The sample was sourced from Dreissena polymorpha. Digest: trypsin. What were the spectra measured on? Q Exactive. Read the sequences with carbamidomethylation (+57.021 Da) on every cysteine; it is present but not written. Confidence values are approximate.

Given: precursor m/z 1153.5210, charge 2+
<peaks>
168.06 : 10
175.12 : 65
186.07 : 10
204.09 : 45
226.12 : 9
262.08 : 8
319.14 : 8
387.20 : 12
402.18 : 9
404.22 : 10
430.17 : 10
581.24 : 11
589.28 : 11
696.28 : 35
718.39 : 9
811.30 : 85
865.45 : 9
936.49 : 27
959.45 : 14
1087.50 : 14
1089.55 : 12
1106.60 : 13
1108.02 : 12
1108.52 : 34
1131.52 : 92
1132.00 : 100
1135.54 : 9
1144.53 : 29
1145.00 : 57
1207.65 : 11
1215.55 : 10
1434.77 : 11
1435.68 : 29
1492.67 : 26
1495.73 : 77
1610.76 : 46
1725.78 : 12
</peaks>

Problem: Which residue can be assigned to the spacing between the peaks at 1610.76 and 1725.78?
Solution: With a residue mass of 115.03, aspartate (D) matches the gap of 115.02.

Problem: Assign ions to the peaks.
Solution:
m/z 175.12: y1
m/z 262.08: b2
m/z 387.20: y3-NH3
m/z 404.22: y3
m/z 581.24: b4
m/z 696.28: b5
m/z 718.39: y6
m/z 811.30: b6
m/z 865.45: y7
m/z 936.49: y8
m/z 1089.55: y10-NH3
m/z 1106.60: y10
m/z 1144.53: prec-H2O^2+
m/z 1145.00: prec-NH3^2+
m/z 1207.65: y11
m/z 1495.73: y13
m/z 1610.76: y14
m/z 1725.78: y15

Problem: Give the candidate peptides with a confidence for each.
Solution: {"TCYRDDCQTGLAFNTVTQR": "99%"}

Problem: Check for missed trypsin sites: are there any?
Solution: 1 skipped, after R4.

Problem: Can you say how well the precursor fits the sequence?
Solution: Calculation gives m/z 1153.5181, hence an error of +2.5 ppm.